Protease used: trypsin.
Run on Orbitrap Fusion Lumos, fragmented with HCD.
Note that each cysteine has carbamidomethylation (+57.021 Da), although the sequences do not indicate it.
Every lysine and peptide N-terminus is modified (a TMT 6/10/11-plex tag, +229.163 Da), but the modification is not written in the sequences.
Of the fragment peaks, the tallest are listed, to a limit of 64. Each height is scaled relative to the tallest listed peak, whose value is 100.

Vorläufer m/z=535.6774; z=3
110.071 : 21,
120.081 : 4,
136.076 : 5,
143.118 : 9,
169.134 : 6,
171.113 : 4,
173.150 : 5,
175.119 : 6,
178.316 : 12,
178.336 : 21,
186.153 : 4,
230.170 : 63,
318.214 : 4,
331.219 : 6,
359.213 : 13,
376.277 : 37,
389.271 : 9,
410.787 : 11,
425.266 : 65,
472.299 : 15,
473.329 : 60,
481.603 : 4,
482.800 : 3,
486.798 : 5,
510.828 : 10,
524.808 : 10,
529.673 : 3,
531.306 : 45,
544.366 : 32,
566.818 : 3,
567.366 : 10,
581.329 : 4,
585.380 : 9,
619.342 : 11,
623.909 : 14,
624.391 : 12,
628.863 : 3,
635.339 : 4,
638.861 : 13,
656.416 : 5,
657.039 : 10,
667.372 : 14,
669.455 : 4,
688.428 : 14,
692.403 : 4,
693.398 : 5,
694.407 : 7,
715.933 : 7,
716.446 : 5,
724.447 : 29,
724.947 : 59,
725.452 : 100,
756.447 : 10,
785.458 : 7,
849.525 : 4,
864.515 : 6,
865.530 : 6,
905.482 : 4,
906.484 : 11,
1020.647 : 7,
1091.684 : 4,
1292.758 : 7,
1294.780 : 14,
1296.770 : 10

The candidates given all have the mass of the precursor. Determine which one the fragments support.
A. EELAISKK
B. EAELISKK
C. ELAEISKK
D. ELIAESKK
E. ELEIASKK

The answer is D. Series b and y, matched ions: 5 for A, 5 for B, 7 for C, 11 for D and 7 for E.

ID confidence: 0.99
Peak assignments: 230.170 is whole tag, 331.219 is a1, 359.213 is b1, 376.277 is y1, 410.787 is y3^2, 472.299 is b2, 510.828 is y5^2, 529.673 is precursor-18^3, 567.366 is y6^2, 585.380 is b3, 623.909 is y7^2, 656.416 is b4, 785.458 is b5, 1020.647 is y5